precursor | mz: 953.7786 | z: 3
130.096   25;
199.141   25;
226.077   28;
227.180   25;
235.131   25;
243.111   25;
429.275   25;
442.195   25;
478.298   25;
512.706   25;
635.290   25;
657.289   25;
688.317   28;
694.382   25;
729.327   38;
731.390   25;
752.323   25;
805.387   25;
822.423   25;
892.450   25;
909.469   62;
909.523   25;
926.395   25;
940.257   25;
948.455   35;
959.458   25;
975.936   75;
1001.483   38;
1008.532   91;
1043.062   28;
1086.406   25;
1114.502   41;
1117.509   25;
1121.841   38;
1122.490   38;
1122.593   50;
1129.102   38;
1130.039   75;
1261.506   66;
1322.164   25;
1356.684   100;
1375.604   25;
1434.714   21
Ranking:
* VYEHQSEQLM(ox)NQSFNVSQTDFAIK | 90%
Mods: oxidation on M10 | Theoretical neutral mass: 2858.3181 Da | Explained intensity: 41% | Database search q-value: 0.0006 | Measured neutral mass: 2858.314 Da | Order not shown by the fragments: V1-Q5, S6-L9, M10-N11, S13-F14, T19-D20, F21-K24
Ions assigned:
  478.298 y4
  657.289 b5
  694.382 y6
  752.323 b12(2+)
  822.423 y7
  892.450 y8-17
  909.469 y8
  926.395 b15(2+)
  975.936 b16(2+)
  1008.532 y9
  1114.502 b9
  1122.593 y10
  1356.684 y12
  1375.604 b11

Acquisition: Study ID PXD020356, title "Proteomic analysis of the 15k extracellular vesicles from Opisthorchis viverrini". Sample: Opisthorchis viverrini. Conditions of this sample: material: extracellular vesicles pelleting at 15,000 g (microvesicles); extract: EV cargo (luminal) proteins. Enzyme used for proteolysis: trypsin. The mass spectrometer used for acquisition was TripleTOF 6600.